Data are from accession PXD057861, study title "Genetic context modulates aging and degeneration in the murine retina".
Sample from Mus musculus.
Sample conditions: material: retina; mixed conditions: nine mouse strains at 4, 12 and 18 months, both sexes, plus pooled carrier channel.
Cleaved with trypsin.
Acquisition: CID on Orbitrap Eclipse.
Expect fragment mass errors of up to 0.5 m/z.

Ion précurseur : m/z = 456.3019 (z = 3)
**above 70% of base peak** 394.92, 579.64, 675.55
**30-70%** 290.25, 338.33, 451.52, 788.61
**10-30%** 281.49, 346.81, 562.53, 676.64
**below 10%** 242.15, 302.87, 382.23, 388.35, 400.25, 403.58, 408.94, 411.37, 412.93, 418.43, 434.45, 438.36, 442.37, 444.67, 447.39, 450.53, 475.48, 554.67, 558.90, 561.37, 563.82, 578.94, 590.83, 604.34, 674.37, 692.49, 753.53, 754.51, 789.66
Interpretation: [TMTpro]-VSALIQK[TMTpro] [likely]
Assignments: 451.52 y1; 579.64 y2; 290.25 y2^2; 692.49 y3; 346.81 y3^2; 403.58 y4^2; 562.53 b3; 675.55 b4; 338.33 b4^2; 788.61 b5; 394.92 b5^2; 434.45 y1-NH3; 676.64 b4 M+1; 789.66 b5 M+1